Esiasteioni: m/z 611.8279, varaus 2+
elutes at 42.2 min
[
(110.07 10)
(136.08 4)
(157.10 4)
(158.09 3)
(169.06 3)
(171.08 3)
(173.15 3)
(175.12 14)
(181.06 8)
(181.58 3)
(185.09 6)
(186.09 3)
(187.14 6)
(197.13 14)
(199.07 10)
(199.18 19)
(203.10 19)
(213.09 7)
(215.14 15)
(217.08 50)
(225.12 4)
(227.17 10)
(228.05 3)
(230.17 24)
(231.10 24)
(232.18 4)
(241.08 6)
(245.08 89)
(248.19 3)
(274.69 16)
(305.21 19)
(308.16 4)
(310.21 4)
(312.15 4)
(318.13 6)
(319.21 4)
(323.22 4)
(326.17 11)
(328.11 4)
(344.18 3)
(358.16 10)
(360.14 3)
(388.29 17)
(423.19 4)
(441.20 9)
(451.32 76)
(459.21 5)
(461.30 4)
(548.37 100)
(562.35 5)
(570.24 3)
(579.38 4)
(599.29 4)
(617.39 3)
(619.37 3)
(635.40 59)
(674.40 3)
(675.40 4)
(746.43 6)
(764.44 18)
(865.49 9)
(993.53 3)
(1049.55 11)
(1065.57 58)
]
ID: DELTESPK(+304.21)
Confidence in the match: very high, 99%
Also possible: -
PTMs: a TMTpro tag on K8
Elemental formula: C46[13C]7H88N10[15N]2O20
Calculated mass: 1221.6413 Da
Error: -0.1 ppm
Explained intensity: 66%
Cleavages seen: 6 of 7
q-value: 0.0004
Protein match: SERPINE1 mRNA-binding protein 1 (Serbp1, Q9CY58)
Species: Mus musculus
Measured neutral mass: 1221.641 Da
Order not fixed by the main ion series: D1-E2
Interpreted peaks:
[
(110.07 10) ?
(136.08 4) ?
(157.10 4) internal SP-CO
(158.09 3) ?
(169.06 3) ?
(171.08 3) ?
(173.15 3) ?
(175.12 14) ?
(181.06 8) ?
(181.58 3) ?
(185.09 6) internal SP
(186.09 3) ?
(187.14 6) internal LT-CO
(197.13 14) internal LT-H2O
(199.07 10) ?
(199.18 19) ?
(203.10 19) internal TE-CO
(213.09 7) internal TE-H2O
(215.14 15) internal LT
(217.08 50) a2+
(225.12 4) ?
(227.17 10) ?
(228.05 3) ?
(230.17 24) ?
(231.10 24) internal TE
(232.18 4) ?
(241.08 6) ?
(245.08 89) b2+
(248.19 3) ?
(274.69 16) ?
(305.21 19) intact tag
(308.16 4) ?
(310.21 4) ?
(312.15 4) ?
(318.13 6) internal TES
(319.21 4) ?
(323.22 4) ?
(326.17 11) internal ELT-H2O
(328.11 4) ?
(344.18 3) internal ELT
(358.16 10) b3+
(360.14 3) ?
(388.29 17) ?
(423.19 4) ?
(441.20 9) b4-H2O+
(451.32 76) y1+
(459.21 5) b4+
(461.30 4) ?
(548.37 100) y2+
(562.35 5) ?
(570.24 3) b5-H2O+
(579.38 4) ?
(599.29 4) ?
(617.39 3) y3-H2O+
(619.37 3) ?
(635.40 59) y3+
(674.40 3) ?
(675.40 4) ?
(746.43 6) y4-H2O+
(764.44 18) y4+
(865.49 9) y5+
(993.53 3) ?
(1049.55 11) ?
(1065.57 58) ?
]

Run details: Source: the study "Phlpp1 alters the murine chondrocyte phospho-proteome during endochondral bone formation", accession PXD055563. Taxon: Mus musculus. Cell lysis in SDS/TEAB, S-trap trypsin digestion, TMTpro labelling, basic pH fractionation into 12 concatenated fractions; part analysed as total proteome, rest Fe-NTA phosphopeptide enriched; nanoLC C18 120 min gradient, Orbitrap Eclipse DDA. The sample: material: chondrocytes; extract: total protein (unenriched); fraction: 05. Protease: trypsin.